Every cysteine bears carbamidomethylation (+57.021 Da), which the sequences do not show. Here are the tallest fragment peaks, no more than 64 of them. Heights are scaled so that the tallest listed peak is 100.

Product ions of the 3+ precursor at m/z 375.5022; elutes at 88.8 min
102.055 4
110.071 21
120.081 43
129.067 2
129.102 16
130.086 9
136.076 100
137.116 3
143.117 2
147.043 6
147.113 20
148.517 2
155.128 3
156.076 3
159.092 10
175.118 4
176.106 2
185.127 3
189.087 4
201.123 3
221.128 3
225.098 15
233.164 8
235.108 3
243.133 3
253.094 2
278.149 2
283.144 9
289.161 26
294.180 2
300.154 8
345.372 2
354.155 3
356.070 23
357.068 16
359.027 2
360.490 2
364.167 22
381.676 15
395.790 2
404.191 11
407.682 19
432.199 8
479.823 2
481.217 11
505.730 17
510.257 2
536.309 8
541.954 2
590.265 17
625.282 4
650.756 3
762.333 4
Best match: YFSHWN[Deamidated]NR
Conf.: 0.95
Modified residues: deamidation on N6; Elemental formula: C52H65N15O14; Calculated mass: 1123.4835 Da; Precursor mass error: +1.1 ppm; From protein: Glutaminyl-peptide cyclotransferase (QPCT, Q16769); Protein positions: 145-152; Protein's organism: Homo sapiens
Fragment ions: imm H 110.071, imm F 120.081, imm Y 136.076, imm W 159.092, y1 175.118, int. SH 225.098, int. FS 235.108, a2 283.144, y2 289.161, y5^2 364.167, y3 404.191, y6^2 407.682, y7^2 481.217, y4 590.265

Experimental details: The biological source of the sample is Homo sapiens. Sample details: material: FFPE prostate tissue; method: super-SILAC spike-in, SAX fractionation, Q Exactive. Enzyme: trypsin. MS/MS fragmentation: HCD.